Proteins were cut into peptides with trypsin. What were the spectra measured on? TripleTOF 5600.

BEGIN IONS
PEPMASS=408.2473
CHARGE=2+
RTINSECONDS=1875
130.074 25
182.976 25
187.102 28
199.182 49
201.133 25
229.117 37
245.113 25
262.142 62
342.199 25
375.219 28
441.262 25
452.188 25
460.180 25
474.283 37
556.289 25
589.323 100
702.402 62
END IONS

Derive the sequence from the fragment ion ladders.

Precursor: m/z 408.2473; charge: 2+; neutral mass: 814.480 Da.

y ladder, starting at 19.018 for water plus a proton, read from the C-terminus:
y2 262.142: +243.124 = maybe D + K, or R + S; order not shown
y3 375.219: +113.077 = L/I
y4 474.283: +99.064 = V
y5 589.323: +115.040 = D
y6 702.402: +113.079 = L/I
Going from the last y ion to the whole peptide (MH+): 113.09 = L/I

b ladder as read from the N-terminus, with a proton (1.007) as the base:
b ion 342.199: +341.192 = an unread stretch
b ion 441.262: +99.063 = V
Subtract the last b ion from the whole peptide (MH+, less water): 356.21 = an unread stretch

Combined: LLDVL(243.124 Da). These steps give only the mass of each gap. L is written for L/I.

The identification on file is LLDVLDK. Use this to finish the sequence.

- DK: calculated 243.122, observed 243.124
Its calculated mass is 814.480 Da, and the precursor gives 814.480.

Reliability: 0.99
Interpreted peaks:
a2: 199.182
LD internal: 229.117
y2-NH3: 245.113
y2: 262.142
b3: 342.199
y3: 375.219
b4: 441.262
y4: 474.283
y5: 589.323
y6: 702.402